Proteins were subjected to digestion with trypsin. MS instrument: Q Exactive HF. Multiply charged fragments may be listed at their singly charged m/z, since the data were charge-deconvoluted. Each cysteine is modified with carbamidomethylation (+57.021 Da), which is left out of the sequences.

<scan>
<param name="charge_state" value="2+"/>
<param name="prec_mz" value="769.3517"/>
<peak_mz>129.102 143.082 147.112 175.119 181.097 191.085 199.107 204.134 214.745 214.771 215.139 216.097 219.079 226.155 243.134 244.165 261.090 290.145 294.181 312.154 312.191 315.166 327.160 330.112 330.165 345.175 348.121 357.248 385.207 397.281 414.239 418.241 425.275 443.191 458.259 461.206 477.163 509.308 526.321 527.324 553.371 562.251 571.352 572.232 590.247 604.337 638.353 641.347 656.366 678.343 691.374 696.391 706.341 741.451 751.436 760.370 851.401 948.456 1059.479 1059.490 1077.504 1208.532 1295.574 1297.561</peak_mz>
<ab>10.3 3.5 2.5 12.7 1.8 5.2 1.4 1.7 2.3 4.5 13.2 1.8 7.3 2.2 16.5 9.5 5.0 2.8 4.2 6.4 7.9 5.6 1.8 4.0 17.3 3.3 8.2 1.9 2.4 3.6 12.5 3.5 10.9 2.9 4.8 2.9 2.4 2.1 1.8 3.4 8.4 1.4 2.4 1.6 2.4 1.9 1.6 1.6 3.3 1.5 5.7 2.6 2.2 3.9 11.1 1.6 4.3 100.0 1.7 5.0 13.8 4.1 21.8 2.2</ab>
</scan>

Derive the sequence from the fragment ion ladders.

The precursor sits at m/z 769.3517 with charge 2+, so the neutral mass is 1536.689 Da.

y ions read from the C-terminal end; the starting point is water plus a proton (19.018):
y1 175.119: +156.101 = R
y2 290.145: +115.026 = D
y3 418.241: +128.096 = K
y? 604.337: +186.096 = a gap consistent with W, or S + V
y? 691.374: +87.037 = S
y? 851.401: +160.027 = C(+57.02)
y? 948.456: +97.055 = P
y? 1077.504: +129.048 = E
y? 1208.532: +131.028 = M
y? 1295.574: +87.042 = S
The gap from the last y ion to the whole peptide (MH+) is 242.12, which corresponds to a gap consistent with E + L/I, or K + N

b ladder as read from the N-terminus, with a proton (1.007) as the base:
b2 243.134: +242.127 = a gap consistent with E + L/I, or K + N
b3 330.165: +87.031 = S
b4 461.206: +131.041 = M
b5 590.247: +129.041 = E

Together the steps give <242.127>SMEPCS<186.096>KDR, with each open stretch written as its mass.

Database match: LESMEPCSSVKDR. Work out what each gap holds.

242.127 = LE (calculated 242.127)
186.096 = SV (calculated 186.100)
Whole peptide: calculated 1536.691 Da, measured 1536.689.

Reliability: secure, 99%
Interpreted peaks:
175.119 → y1
191.085 → internal SM-CO
215.139 → a2
219.079 → internal SM
243.134 → b2
261.090 → internal ME
290.145 → y2
312.154 → b3-H2O
330.112 → internal ESM-H2O
330.165 → b3
348.121 → internal ESM
418.241 → y3
443.191 → b4-H2O
461.206 → b4
477.163 → internal ESME
562.251 → a5
572.232 → b5-H2O
590.247 → b5
604.337 → y5
691.374 → y6
851.401 → y7
948.456 → y8
1059.490 → y9-H2O
1077.504 → y9
1208.532 → y10
1295.574 → y11